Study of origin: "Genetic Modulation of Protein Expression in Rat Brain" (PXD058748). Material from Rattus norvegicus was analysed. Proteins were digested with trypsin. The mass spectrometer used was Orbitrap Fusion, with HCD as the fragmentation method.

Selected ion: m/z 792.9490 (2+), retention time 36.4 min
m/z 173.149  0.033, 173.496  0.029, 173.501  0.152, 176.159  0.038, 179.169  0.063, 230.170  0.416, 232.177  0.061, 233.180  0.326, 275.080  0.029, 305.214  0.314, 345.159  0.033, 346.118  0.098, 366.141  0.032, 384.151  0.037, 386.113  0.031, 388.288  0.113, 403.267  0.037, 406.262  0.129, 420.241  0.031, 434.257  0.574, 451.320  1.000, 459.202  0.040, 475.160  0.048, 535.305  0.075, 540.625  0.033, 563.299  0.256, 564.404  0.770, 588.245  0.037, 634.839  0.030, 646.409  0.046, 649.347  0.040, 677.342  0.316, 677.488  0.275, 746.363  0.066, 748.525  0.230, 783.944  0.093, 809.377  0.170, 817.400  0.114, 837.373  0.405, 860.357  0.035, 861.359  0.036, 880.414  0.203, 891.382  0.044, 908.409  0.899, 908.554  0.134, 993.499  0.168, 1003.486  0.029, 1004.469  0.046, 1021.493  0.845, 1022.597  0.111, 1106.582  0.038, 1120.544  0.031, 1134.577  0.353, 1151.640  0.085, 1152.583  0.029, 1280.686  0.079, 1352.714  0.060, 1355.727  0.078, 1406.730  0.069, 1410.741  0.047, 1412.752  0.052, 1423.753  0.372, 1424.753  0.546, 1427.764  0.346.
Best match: [+304.2071]-EENC[+57.0215]AILK[+304.2071]
ID confidence: almost certain, 99%
Runners-up: none
Modified residues: a TMTpro tag on the N-terminus, carbamidomethylation on C4 and a TMTpro tag on K8; Molecular formula: C56[13C]14H119N13[15N]4O21S; Theoretical neutral mass: 1583.8838 Da; Precursor mass error: -0.2 ppm; Backbone bonds with an ion: 7 of 7; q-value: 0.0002; Protein: Thimet oligopeptidase (Thop1, P24155); Position in protein: 250-257; Organism: Rattus norvegicus
Peak identities:
- y1+ +K[+304.2071], 451.320
- y2+ +L, 564.404
- y3+ +I, 677.488
- y4+ +A, 748.525
- y5+ +C[+57.0215], 908.554
- y6+ +N, 1022.597
- y7+ +E, 1151.640
- b1+ +[+304.2071]-E, 434.257
- b2+ +E, 563.299
- b3+ +N, 677.342
- b4+ +C[+57.0215], 837.373
- b5+ +A, 908.409
- b6+ +I, 1021.493
- b7+ +L, 1134.577
- b5-NH3+, 891.382
- b6-H2O+, 1003.486
- b6-NH3+, 1004.469
- a1+, 406.262
- a2+, 535.305
- a3+, 649.347
- a4+, 809.377
- a5+, 880.414
- a6+, 993.499
- a7+, 1106.582
- parent-H2O++, 783.944
- int(NC[+57.0215]), 275.080
- int(C[+57.0215]AI), 345.159
- int(NC[+57.0215]A), 346.118
- int(NC[+57.0215]AI), 459.202
- int(ENC[+57.0215]A), 475.160
- intact tag, 305.214